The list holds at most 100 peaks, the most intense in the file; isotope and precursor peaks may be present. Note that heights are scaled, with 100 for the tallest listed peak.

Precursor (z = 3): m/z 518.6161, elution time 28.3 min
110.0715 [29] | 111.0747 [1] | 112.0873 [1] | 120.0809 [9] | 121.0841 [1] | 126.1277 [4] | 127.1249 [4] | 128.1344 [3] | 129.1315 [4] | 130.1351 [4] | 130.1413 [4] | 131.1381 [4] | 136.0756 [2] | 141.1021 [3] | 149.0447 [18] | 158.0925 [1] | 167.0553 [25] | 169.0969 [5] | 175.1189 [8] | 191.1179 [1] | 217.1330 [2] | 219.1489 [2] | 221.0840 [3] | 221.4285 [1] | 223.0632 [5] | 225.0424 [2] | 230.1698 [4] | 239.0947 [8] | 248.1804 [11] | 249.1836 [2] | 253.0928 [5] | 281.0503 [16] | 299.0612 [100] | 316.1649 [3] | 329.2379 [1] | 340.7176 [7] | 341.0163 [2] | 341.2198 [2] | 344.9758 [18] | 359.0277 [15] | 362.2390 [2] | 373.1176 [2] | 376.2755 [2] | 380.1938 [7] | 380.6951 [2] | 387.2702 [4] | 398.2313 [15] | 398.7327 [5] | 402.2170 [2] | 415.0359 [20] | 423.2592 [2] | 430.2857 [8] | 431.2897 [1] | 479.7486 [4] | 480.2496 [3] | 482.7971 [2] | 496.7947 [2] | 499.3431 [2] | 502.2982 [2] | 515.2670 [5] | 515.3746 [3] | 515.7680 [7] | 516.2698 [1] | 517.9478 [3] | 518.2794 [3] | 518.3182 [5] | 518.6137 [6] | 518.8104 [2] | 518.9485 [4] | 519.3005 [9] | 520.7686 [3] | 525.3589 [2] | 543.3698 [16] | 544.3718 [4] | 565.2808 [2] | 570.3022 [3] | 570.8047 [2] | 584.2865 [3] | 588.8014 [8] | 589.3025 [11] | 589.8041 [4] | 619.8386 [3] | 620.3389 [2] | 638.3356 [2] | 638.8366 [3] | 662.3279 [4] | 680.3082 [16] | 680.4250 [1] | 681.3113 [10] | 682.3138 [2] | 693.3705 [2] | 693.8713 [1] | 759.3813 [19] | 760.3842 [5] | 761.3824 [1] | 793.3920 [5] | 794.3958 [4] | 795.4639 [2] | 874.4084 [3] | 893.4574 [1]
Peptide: [TMT6plex]-VTIHDPC[Carbamidomethyl]N[Deamidated]IVR (confidence 0.99)
Chemical formula: C64[13C]4H113N18[15N]O20S | Calculated mass: 1552.8235 Da | Intensity explained: 32% | Cleavages seen: 9 of 10 | From protein: (Fe-S)-binding protein (DQK91_09065, A0A6P1ZGE9) | Protein positions: 332-342
Annotated peaks:
* 110.0715 = imm. H
* 111.0747 = imm. H 13C
* 112.0873 = imm. R-NH3
* 126.1277 = tag reporter
* 127.1249 = tag reporter
* 128.1344 = tag reporter
* 129.1315 = tag reporter
* 130.1351 = tag reporter
* 130.1413 = tag reporter
* 131.1381 = tag reporter
* 158.0925 = y(1)-NH3
* 175.1189 = y(1)
* 230.1698 = tag ion
* 329.2379 = b(1)
* 340.7176 = b(4) 2+
* 341.2198 = b(4) 2+ 13C
* 373.1176 = internal-DPC[Carbamidomethyl]
* 380.1938 = y(6) 2+
* 380.6951 = y(6) 2+ 13C
* 387.2702 = y(3)
* 398.2313 = b(5) 2+
* 398.7327 = b(5) 2+ 13C
* 430.2857 = b(2)
* 431.2897 = b(2) 13C
* 502.2982 = y(4)
* 515.3746 = a(3)
* 518.6137 = p 3+
* 518.9485 = p 3+ 13C
* 525.3589 = b(3)-H2O
* 543.3698 = b(3)
* 544.3718 = b(3) 13C
* 584.2865 = b(8) 2+
* 662.3279 = y(5)
* 680.4250 = b(4)
* 759.3813 = y(6)
* 760.3842 = y(6) 13C
* 761.3824 = y(6) 13C2
* 874.4084 = y(7)

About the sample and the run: The sample derives from Oceanidesulfovibrio marinus. Experimental condition: run type: fraction series; strain: CS1; material: cells. Protease: trypsin. Instrument: Q Exactive Plus (fragmentation by HCD).